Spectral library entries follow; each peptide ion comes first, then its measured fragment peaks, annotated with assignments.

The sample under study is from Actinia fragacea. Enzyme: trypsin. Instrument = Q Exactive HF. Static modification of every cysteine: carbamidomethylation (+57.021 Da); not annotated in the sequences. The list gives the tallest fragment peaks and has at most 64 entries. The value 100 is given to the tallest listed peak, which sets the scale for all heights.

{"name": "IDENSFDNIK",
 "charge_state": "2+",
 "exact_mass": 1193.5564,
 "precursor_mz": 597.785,
 "ms2": [[101.071, 14], [102.055, 36, "immonium E"], [104.053, 15], [110.071, 33], [120.081, 37, "immonium F"], [129.102, 54, "y1-H2O+"], [130.086, 27, "y1-NH3+"], [133.042, 18], [136.075, 100], [147.112, 49, "y1+"], [157.097, 14], [159.112, 86], [169.133, 19], [171.076, 58], [175.118, 30], [183.112, 29], [183.148, 11], [185.091, 18], [187.107, 27], [187.143, 12], [197.127, 16], [201.122, 61, "a2+"], [215.138, 30], [217.081, 14], [217.136, 11], [219.079, 92], [224.102, 11], [226.081, 13], [229.117, 62, "b2+"], [242.112, 22], [243.133, 21], [244.091, 16], [245.076, 22], [247.074, 53], [260.195, 14, "y2+"], [316.128, 12], [333.187, 15], [341.216, 34], [374.238, 26, "y3+"], [376.115, 27], [464.226, 26], [475.735, 11], [489.264, 30, "y4+"], [532.262, 20], [593.269, 21], [636.331, 25, "y5+"], [653.296, 24], [660.317, 24], [707.310, 73], [723.363, 33, "y6+"], [766.377, 12], [820.392, 72], [823.380, 59], [837.409, 37, "y7+"], [853.413, 16], [932.412, 11], [936.465, 14], [948.434, 11, "y8-H2O+"], [949.434, 65], [950.458, 32], [966.448, 32, "y8+"], [1007.539, 29], [1064.453, 17, "y9-NH3+"], [1081.474, 62, "y9+"]]}
Certainty: 99%

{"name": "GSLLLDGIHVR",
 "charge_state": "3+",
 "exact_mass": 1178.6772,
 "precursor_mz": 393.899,
 "ms2": [[102.055, 6], [110.071, 24, "immonium H"], [116.070, 11], [117.066, 15, "a2+"], [118.086, 8], [120.080, 43], [127.050, 7, "b2-H2O+"], [129.102, 60], [130.086, 46], [132.101, 8], [136.075, 9], [143.117, 15], [145.060, 14, "b2+"], [147.112, 77], [156.076, 7], [157.133, 16], [159.091, 9], [173.128, 32], [175.118, 20, "y1+"], [183.112, 9], [183.148, 6], [185.164, 8], [197.128, 7], [199.107, 61], [199.180, 57], [201.122, 29], [206.126, 15, "y3++"], [211.143, 7], [213.158, 8], [227.102, 71], [227.174, 21], [229.118, 22], [240.133, 27, "b3-H2O+"], [242.185, 8], [244.164, 19], [258.144, 7, "b3+"], [260.196, 18], [263.138, 17], [274.186, 10, "y2+"], [282.180, 16], [286.139, 10, "LDG internal"], [291.177, 19, "y5++"], [300.190, 12], [326.169, 31], [342.200, 8, "LLD internal"], [347.227, 44], [348.691, 20, "y6++"], [358.212, 6], [405.232, 18, "y7++"], [409.206, 7], [411.217, 6], [411.245, 29, "y3+"], [413.199, 7], [439.252, 8], [460.311, 23], [461.772, 7, "y8++"], [528.120, 9], [559.379, 42], [581.348, 52, "y5+"], [670.409, 7], [671.412, 7], [688.420, 41], [696.375, 100, "y6+"], [809.458, 31, "y7+"]]}
Certainty: 99%

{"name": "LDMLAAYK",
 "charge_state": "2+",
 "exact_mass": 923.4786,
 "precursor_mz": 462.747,
 "ms2": [[101.071, 19], [102.055, 22], [104.053, 41, "immonium M"], [110.071, 32], [120.080, 99], [129.102, 69, "y1-H2O+"], [130.086, 26, "y1-NH3+"], [132.101, 14], [133.043, 11], [136.075, 100, "immonium Y"], [147.112, 55, "y1+"], [156.076, 21], [157.133, 12], [159.112, 26], [173.128, 22], [175.118, 21], [179.048, 24], [183.112, 28], [183.148, 15], [185.091, 11], [185.127, 10], [187.107, 10], [197.127, 18], [201.122, 69, "a2+"], [207.112, 11], [211.137, 11], [215.138, 12], [217.135, 10], [229.117, 54, "b2+"], [229.153, 19], [233.091, 10], [234.144, 21], [235.106, 14], [243.133, 17], [258.144, 13], [272.171, 10], [276.100, 12], [279.169, 10], [310.174, 39, "y2+"], [312.653, 10], [316.168, 16, "MLA internal"], [332.160, 13, "a3+"], [332.191, 13], [360.158, 18, "b3+"], [363.176, 12], [381.211, 27, "y3+"], [385.253, 16], [387.204, 10, "MLAA internal"], [412.692, 11], [413.682, 10], [413.751, 21], [431.193, 21, "DMLA internal"], [434.705, 13], [441.203, 41], [452.248, 44, "y4+"], [454.210, 38], [500.279, 12], [502.228, 13], [565.331, 24, "y5+"], [647.346, 16], [662.363, 11], [696.370, 52, "y6+"], [761.387, 14], [811.396, 55, "y7+"]]}
Certainty: 99%

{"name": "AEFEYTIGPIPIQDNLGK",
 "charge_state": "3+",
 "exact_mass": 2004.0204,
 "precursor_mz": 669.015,
 "ms2": [[102.055, 10, "immonium E"], [104.053, 6], [120.080, 37, "immonium F"], [127.086, 11, "GP-CO internal"], [129.102, 10, "y1-H2O+"], [136.075, 32, "immonium Y"], [143.118, 9, "IG-CO internal"], [147.112, 8, "y1+"], [155.081, 25, "GP internal"], [171.112, 5, "IG internal"], [173.091, 18, "a2+"], [181.097, 10], [183.148, 59, "PI-CO internal"], [201.086, 28, "b2+"], [201.122, 7], [203.102, 8], [204.133, 6, "y2+"], [211.143, 18, "PI internal"], [213.086, 10], [215.139, 6, "TI internal"], [219.056, 11], [228.133, 5, "NL internal"], [240.170, 12], [249.123, 7, "EF-CO internal"], [261.160, 5], [263.138, 8], [268.164, 5, "IGP internal"], [277.118, 21, "EF internal"], [292.128, 8], [293.093, 19], [317.218, 5, "y3+"], [339.201, 6, "PIQ internal"], [348.153, 6, "b3+"], [358.136, 7, "QDN internal"], [376.147, 7], [377.051, 8], [403.714, 6], [431.260, 11, "y4+"], [440.178, 6, "FEY internal"], [442.743, 36, "y8++"], [454.228, 9, "PIQD internal"], [471.216, 6, "IQDN internal"], [477.195, 7, "b4+"], [506.323, 5], [523.215, 9], [546.287, 8, "y5+"], [568.270, 5, "PIQDN internal"], [657.315, 14, "y6-NH3+"], [663.445, 5], [674.343, 33, "y6+"], [681.351, 9, "PIQDNL internal"], [723.294, 9, "b6-H2O+"], [741.302, 6, "b6+"], [787.424, 15, "y7+"], [805.417, 7], [807.423, 11], [867.451, 5, "y8-NH3+"], [884.479, 100, "y8+"], [893.396, 8, "b8-H2O+"], [911.404, 12, "b8+"], [1045.643, 24], [1094.613, 7, "y10+"], [1151.638, 9, "y11+"], [1609.124, 5]]}
Certainty: 99%

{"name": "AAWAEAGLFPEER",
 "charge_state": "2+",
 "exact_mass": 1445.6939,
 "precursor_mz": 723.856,
 "ms2": [[104.053, 6], [110.071, 7], [115.086, 5, "a2+"], [120.081, 12, "immonium F"], [129.102, 9], [130.064, 7], [133.042, 5], [136.075, 22], [143.117, 9, "GL-CO internal"], [147.112, 6], [159.091, 100, "immonium W"], [159.112, 22], [171.112, 7, "GL internal"], [175.118, 15, "y1+"], [187.086, 13], [187.107, 7], [200.138, 6], [201.086, 5, "AE internal"], [201.105, 6], [201.122, 11], [212.102, 4], [228.133, 5], [229.099, 5], [230.128, 8, "AW-CO internal"], [244.128, 6], [249.159, 5], [258.123, 19, "AW internal"], [259.107, 4], [272.123, 8, "AEA internal"], [276.132, 4], [284.138, 4], [300.154, 4], [304.160, 18, "y2+"], [329.159, 38, "b3+"], [343.161, 6], [384.152, 7], [387.164, 9, "WAE internal"], [394.177, 8], [400.197, 17, "b4+"], [414.196, 4], [430.082, 4], [458.201, 8, "AWAE internal"], [472.274, 7], [484.217, 6], [484.772, 14], [501.242, 5, "a5+"], [513.228, 14, "y4-NH3+"], [529.239, 8, "b5+"], [530.254, 46, "y4+"], [600.273, 6, "b6+"], [657.294, 5, "b7+"], [677.321, 46, "y5+"], [779.328, 4], [790.404, 15, "y6+"], [847.426, 87, "y7+"], [871.487, 7], [918.462, 68, "y8+"], [968.542, 10], [1029.496, 7, "y9-H2O+"], [1033.509, 5], [1047.505, 60, "y9+"], [1053.589, 7], [1118.542, 57, "y10+"], [1356.736, 4]]}
Certainty: 99%